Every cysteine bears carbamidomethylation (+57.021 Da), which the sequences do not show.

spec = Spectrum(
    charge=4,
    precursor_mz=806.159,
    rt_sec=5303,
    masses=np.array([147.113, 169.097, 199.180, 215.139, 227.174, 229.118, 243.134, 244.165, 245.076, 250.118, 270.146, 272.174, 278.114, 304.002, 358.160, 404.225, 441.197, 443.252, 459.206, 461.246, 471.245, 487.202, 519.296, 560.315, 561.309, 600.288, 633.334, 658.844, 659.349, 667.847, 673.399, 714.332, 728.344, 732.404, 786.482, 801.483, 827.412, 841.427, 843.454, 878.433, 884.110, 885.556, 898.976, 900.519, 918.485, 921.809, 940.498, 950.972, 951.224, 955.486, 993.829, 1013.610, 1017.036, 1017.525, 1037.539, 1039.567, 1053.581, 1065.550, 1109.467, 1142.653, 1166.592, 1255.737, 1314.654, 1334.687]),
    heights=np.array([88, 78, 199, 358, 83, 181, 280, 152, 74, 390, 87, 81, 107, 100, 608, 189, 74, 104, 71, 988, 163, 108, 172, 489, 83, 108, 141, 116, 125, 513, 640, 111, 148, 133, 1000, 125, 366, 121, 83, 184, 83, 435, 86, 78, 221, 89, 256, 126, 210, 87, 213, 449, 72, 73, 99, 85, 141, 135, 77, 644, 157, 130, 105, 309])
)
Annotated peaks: 147.113 (y1); 215.139 (a2); 243.134 (b2); 358.160 (b3); 441.197 (b4-H2O); 459.206 (b4); 801.483 (y8); 841.427 (y23+++); 884.110 (y24+++); 898.976 (y17++); 921.809 (y25+++); 955.486 (y26+++); 993.829 (y27+++); 1017.036 (y19++)
Ranking:
1) IEDTLQM(ox)DVQHVSSQESLQHVLTAGLQAK, highly likely, 90%
PTMs: oxidation on M7
Monoisotopic mass: 3220.6034 Da
Intensity explained: 17%
Backbone bonds with an ion: 9 of 28
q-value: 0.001
Protein's organism: Bos taurus
Neutral mass: 3220.607 Da
Residues the ladder does not order: I1-E2, M7-Q10, H11-V12, S13-V21, L22-A28

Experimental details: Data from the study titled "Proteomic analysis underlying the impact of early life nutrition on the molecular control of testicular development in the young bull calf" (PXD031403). organism=Bos taurus. The sample: material: testes parenchyma. The proteins were cleaved with trypsin. Spectra were recorded on Q Exactive using HCD fragmentation.